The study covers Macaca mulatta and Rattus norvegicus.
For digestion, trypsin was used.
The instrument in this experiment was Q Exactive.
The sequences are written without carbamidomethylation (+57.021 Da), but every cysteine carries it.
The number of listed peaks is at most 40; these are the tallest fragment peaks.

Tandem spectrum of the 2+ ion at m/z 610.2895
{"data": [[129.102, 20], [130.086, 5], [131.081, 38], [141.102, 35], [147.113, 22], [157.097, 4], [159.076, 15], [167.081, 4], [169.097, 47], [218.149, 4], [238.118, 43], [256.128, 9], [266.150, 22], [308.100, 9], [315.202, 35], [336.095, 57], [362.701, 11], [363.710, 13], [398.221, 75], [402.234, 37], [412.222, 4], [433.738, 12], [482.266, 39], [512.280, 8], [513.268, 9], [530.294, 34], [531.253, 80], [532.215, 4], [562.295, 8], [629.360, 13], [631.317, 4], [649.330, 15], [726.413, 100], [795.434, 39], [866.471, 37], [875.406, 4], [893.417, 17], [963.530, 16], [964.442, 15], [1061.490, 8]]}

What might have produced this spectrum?
SAPAS[Phospho]PVQSPAK
Reliability: secure, 99%
Not ruled out: nothing close

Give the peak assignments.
{"y1": 147.113, "y2": 218.149, "y3": 315.202, "y4": 402.234, "y5": 530.294, "y6": 629.360, "y7": 726.413, "y7^2": 363.710, "y8": 893.417, "y9": 964.442, "y10": 1061.490, "y10^2": 531.253, "b2": 159.076, "b3": 256.128, "y1-18": 129.102, "y1-17": 130.086, "y5-18": 512.280, "y5-17": 513.268, "y8-98": 795.434, "y8-18": 875.406, "y8-98^2": 398.221, "y9-98": 866.471, "y9-98^2": 433.738, "y10-98": 963.530, "y10-98^2": 482.266, "b3-18": 238.118, "a2": 131.081, "int AP-28": 141.102, "int AP": 169.097, "int PAS[Phospho]": 336.095, "int PAS[Phospho]PV": 532.215}

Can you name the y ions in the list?
y1, y2, y3, y4, y5, y6, y7, y8, y9 and y10.

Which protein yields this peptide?
Adducin 2 (ADD2, F7CGX1, Macaca mulatta), residues 596 to 607.